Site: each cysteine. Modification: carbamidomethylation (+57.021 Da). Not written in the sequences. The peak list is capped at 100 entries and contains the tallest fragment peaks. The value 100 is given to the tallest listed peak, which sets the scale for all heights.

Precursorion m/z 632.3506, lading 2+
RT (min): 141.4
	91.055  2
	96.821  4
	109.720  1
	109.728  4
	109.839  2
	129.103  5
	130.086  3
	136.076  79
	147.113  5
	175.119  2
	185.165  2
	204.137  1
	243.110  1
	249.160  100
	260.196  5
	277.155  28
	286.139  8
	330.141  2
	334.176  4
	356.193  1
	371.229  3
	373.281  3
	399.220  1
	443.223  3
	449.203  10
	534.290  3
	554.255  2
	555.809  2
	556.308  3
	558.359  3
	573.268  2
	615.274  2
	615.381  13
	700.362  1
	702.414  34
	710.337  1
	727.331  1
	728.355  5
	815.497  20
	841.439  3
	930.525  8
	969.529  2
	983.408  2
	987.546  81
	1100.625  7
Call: YLGDLSGGQILK - confident, 99%
PTMs: none; Chemical formula: C57H94N14O18; Theoretical neutral mass: 1262.6871 Da; Intensity explained: 89%; Backbone bonds with an ion: 10 of 11; Order not shown by the fragments: G8-Q9
Explained peaks:
mz,ion
147.113,y1
260.196,y2
373.281,y3
558.359,y5
615.381,y6
702.414,y7
815.497,y8
930.525,y9
987.546,y10
1100.625,y11
277.155,b2
334.176,b3
449.203,b4
129.103,y1-H2O
130.086,y1-NH3
969.529,y10-H2O
249.160,a2
243.110,internal-GGQ
286.139,internal-LGD
330.141,internal-SGGQ
356.193,internal-GGQI
399.220,internal-LGDL
136.076,imm(Y)

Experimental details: Experimental condition: organism: Synechococcus; treatment: uninfected. Enzyme used for proteolysis: trypsin. Acquired on Q Exactive with HCD.